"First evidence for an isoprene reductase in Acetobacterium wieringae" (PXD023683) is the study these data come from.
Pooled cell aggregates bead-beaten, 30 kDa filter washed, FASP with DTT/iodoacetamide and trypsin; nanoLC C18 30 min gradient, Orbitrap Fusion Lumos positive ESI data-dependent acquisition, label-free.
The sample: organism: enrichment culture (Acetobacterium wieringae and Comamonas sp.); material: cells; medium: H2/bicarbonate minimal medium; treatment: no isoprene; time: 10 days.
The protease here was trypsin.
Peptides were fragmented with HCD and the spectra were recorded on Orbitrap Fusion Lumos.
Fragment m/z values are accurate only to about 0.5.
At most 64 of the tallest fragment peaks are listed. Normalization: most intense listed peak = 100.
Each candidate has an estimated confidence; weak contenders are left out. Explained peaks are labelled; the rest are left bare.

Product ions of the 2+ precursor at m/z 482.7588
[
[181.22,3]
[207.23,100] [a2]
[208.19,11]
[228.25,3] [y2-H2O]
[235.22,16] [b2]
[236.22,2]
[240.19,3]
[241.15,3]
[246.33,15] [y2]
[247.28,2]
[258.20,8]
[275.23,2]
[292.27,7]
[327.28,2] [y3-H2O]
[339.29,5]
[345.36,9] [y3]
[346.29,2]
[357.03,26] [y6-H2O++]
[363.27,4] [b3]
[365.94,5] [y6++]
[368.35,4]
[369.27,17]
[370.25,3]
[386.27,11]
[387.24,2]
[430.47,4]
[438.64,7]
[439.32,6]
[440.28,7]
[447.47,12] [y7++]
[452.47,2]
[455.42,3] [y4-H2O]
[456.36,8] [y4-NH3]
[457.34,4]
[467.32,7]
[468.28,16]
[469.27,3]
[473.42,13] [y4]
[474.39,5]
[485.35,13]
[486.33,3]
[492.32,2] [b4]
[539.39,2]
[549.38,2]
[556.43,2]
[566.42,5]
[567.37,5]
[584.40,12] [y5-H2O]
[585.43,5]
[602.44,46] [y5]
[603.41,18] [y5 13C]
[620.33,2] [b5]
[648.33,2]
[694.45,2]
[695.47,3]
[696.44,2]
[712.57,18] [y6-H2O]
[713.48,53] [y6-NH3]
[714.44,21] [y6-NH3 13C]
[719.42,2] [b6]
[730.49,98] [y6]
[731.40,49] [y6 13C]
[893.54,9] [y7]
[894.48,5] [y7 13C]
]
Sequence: AYQEQVVK - 0.99
PTMs: none | Chemical formula: C43H69N11O14 | Precursor mass error: +0.5 ppm | Explained intensity: 75%